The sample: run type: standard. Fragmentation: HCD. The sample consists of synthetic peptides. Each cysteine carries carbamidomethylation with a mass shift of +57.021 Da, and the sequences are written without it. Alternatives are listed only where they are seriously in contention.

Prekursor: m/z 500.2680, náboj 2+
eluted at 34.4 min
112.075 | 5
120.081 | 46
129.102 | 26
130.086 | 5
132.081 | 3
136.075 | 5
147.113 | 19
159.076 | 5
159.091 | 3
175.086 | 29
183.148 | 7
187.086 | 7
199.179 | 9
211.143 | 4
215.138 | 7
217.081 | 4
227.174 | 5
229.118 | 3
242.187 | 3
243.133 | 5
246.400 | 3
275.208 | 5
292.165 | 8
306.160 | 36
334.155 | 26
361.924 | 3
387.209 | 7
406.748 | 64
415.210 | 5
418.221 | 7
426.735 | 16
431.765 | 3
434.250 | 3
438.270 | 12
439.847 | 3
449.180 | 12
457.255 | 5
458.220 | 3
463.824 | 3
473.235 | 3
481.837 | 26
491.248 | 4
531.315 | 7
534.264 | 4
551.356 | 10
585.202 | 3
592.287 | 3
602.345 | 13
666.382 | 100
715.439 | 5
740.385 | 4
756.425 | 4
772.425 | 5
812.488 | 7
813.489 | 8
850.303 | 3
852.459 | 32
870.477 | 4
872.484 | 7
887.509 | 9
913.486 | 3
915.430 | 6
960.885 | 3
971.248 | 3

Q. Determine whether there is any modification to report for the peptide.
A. The answer is no.

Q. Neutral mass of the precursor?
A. 998.521 Da, obtained as 2 × (m/z − 1.00728).

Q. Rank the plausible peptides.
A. FWDIYKK
P(correct): 99%

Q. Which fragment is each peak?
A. 120.081 [Imm-F]; 129.102 [y1-H2O]; 130.086 [y1-NH3]; 136.075 [Imm-Y]; 147.113 [y1]; 159.091 [Imm-W]; 229.118 [int. DI]; 275.208 [y2]; 292.165 [int. YK]; 306.160 [a2]; 334.155 [b2]; 418.221 [y6-NH3++]; 426.735 [y6++]; 438.270 [y3]; 449.180 [b3]; 551.356 [y4]; 666.382 [y5]; 852.459 [y6]

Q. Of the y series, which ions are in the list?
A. y1, y2, y3, y4, y5 and y6.

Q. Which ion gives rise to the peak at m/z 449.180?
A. At m/z 449.180 the ion is b3, which denotes the first 3 residues (FWD), charge 1+.